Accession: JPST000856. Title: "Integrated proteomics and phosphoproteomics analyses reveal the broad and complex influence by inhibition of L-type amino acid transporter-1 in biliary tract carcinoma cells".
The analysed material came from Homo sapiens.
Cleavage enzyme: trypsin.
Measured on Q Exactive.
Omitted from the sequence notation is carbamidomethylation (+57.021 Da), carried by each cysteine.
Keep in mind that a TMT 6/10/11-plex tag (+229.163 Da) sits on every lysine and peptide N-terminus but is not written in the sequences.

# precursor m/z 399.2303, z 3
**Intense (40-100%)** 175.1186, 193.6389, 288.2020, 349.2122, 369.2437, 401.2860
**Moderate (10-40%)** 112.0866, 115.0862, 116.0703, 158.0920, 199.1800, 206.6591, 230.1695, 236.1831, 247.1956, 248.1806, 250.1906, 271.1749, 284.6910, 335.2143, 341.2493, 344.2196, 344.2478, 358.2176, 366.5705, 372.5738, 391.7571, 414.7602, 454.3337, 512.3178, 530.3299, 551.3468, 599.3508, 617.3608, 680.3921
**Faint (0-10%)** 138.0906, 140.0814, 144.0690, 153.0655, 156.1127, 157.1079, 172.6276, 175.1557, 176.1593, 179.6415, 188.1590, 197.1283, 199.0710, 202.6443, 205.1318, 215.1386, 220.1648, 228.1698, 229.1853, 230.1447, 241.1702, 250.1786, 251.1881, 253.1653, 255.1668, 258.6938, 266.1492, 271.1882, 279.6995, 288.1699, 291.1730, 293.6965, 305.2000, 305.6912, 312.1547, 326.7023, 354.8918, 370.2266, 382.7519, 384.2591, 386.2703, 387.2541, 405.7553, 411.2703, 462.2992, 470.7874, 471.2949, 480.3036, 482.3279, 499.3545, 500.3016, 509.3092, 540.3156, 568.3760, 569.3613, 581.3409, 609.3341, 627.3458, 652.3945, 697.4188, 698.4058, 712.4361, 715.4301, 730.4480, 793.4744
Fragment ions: y1 at 175.1186; y2 at 288.2020; y3 at 401.2860; y4 at 530.3299; b1 at 386.2703; b1²⁺ at 193.6389; b2 at 499.3545; b2²⁺ at 250.1786; y1-H2O at 157.1079; y1-NH3 at 158.0920; y2-NH3 at 271.1749; y3-NH3 at 384.2591; y4-H2O at 512.3178; y5-H3PO4 at 599.3508; y6-H3PO4 at 712.4361; b2-NH3 at 482.3279; b3-H3PO4 at 568.3760; b3-H3PO4²⁺ at 284.6910; b4-H3PO4 at 697.4188; b4-H3PO4²⁺ at 349.2122; b5-H3PO4²⁺ at 405.7553; b6-H3PO4²⁺ at 462.2992; p-H3PO4³⁺ at 366.5705; R-NH3 immonium at 112.0866; whole tag at 230.1695
Suggested sequence: RLS[Phospho]ELLR
Chance of being right: 99%
Mods: phosphorylation on S3 | Elemental formula: C46[13C]4H92N14[15N]O16P | Theoretical neutral mass: 1194.6689 Da | Explained intensity: 47% | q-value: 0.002 | Order not shown by the fragments: none